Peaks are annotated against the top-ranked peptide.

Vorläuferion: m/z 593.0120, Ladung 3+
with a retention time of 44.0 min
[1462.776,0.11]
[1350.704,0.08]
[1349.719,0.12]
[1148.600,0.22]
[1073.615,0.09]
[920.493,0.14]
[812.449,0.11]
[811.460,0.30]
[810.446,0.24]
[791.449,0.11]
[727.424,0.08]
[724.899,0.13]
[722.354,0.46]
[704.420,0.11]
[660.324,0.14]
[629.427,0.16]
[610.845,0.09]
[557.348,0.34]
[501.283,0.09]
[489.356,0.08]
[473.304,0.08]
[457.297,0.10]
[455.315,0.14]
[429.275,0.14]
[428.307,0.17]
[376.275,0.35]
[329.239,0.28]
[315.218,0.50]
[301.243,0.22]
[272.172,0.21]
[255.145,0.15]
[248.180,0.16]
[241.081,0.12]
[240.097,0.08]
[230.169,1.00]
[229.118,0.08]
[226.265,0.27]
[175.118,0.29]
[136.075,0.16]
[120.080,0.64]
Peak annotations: 175.118: y1, 272.172: y2, 629.427: y3, 315.218: y3 2+, 429.275: y5 2+, 1073.615: y7, 610.845: y8 2+, 1349.719: y9, 724.899: y10 2+, 329.239: b1, 428.307: b2, 557.348: b3, 704.420: b4, 791.449: b5, 920.493: b6, 1148.600: b8, 255.145: y2-NH3, 727.424: y4-NH3, 301.243: a1, 229.118: internal VE, 455.315: internal K[TMT6plex]P, 120.080: F immonium, 230.169: intact tag
First choice: [TMT6plex]-VVEFSELDK[TMT6plex]PR (prob. 0.99)
Elemental formula: C75[13C]8H135N17[15N]2O23 | Calculated mass: 1776.0187 Da | Precursor mass error: -2.6 ppm | Intensity explained: 65% | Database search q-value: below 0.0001 | Source protein: Nucleolar MIF4G domain-containing protein 1 (NOM1, Q5C9Z4) | Observed mass: 1776.014 Da | Residues whose order the peaks leave open: L7-D8

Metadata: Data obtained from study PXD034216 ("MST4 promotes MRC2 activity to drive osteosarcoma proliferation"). Taxon: Homo sapiens. Sample conditions: strain: SaOS-2; material: osteosarcoma cells; tmt mix: MST4 overexpression and empty vector control, three replicates each. Enzyme used for proteolysis: trypsin. The spectra come from Orbitrap Fusion, and fragmentation was by HCD.